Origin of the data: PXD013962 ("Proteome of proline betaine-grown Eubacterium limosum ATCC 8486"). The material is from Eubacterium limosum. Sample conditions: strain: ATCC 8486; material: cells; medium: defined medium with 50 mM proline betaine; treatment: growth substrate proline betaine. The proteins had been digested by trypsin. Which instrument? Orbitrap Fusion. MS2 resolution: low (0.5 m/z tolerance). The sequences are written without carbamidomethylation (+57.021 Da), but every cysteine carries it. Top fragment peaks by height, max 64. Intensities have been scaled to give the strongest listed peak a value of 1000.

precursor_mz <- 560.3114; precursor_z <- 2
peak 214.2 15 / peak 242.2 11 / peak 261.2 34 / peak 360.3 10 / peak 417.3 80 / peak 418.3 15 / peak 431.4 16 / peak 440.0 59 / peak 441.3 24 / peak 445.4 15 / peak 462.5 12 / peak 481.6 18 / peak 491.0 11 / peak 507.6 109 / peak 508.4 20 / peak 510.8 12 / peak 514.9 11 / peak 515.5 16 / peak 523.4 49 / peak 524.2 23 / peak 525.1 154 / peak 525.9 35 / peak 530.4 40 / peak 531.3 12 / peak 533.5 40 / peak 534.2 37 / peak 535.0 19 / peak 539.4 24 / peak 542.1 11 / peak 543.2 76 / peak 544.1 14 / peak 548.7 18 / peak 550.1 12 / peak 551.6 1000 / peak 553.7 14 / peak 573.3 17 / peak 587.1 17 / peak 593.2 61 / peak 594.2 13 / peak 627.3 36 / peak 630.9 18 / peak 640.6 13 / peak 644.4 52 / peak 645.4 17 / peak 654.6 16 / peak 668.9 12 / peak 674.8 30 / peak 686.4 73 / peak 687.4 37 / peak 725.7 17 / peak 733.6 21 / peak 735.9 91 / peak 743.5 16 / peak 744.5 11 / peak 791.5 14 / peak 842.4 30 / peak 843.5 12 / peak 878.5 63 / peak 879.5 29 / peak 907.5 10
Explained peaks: y2 +NK (261.2), y4 +GV (417.3), y5 +L (530.4), y6 +N (644.4), y8 +SF (878.5), y8^2 (440.0), b6-NH3 (686.4), b8-NH3 (842.4), parent-H2O^2 (551.6), y4+i (418.3), y5+i (531.3), y6+i (645.4), b6-NH3+i (687.4), b8-NH3+i (843.5), y8+i (879.5)
Suggested sequence: QISFNLGVNK - 0.99
Elemental formula: C50H82N14O15
Calculated monoisotopic mass: 1118.6084 Da
Error: -0.1 ppm
Share of listed intensity explained: 56%
Backbone bonds with an ion: 5 of 9
Measured neutral mass: 1118.608 Da